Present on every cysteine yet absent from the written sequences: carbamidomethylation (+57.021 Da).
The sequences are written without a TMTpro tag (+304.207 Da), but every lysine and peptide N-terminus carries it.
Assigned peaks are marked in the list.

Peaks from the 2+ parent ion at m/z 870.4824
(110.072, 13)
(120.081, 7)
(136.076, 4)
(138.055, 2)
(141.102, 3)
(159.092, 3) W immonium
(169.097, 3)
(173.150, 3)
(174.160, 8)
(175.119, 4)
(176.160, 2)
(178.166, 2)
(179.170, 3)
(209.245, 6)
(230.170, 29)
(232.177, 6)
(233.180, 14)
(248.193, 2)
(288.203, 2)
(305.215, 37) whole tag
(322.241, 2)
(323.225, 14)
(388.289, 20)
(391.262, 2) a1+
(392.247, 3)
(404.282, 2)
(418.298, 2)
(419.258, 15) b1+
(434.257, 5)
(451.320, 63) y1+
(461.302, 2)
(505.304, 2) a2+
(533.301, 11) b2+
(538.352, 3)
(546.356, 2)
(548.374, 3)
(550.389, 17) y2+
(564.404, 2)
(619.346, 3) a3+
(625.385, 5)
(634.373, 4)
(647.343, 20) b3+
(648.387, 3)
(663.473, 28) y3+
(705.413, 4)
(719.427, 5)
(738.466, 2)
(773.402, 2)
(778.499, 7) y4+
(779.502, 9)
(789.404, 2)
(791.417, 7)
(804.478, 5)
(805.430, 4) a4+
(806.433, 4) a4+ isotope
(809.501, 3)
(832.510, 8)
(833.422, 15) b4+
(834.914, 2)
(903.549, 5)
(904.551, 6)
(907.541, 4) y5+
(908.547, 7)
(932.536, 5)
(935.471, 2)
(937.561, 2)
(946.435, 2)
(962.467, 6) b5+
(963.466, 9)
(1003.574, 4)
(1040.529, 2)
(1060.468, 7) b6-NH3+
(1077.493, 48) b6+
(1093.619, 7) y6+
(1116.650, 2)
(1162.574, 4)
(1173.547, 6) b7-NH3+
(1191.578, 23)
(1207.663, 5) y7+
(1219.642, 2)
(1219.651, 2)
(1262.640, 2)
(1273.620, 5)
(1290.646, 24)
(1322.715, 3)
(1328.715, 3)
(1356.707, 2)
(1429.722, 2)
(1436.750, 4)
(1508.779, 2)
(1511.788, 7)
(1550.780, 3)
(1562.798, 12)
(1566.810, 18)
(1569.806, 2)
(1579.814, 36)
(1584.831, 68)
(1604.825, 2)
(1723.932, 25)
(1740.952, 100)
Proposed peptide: NNNWEDLVK [0.99]
Chemical formula: C65[13C]14H124N16[15N]4O23
Calculated monoisotopic mass: 1738.9499 Da
Error: +0.2 ppm
Explained intensity: 33%
Bond coverage: 8 of 8
Source protein: Clathrin heavy chain 2 (CLTCL1, A0A9F5IUM6)
Measured neutral mass: 1738.950 Da
Order taken from the database: none

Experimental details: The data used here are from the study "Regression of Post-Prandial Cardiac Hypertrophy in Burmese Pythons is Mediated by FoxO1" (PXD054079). The sample under study is from Python bivittatus. Digestion of the proteins employed trypsin. The mass spectrometer used for acquisition was Q Exactive HF-X. Fragment peaks have been charge-reduced to 1+ wherever their charge could be determined.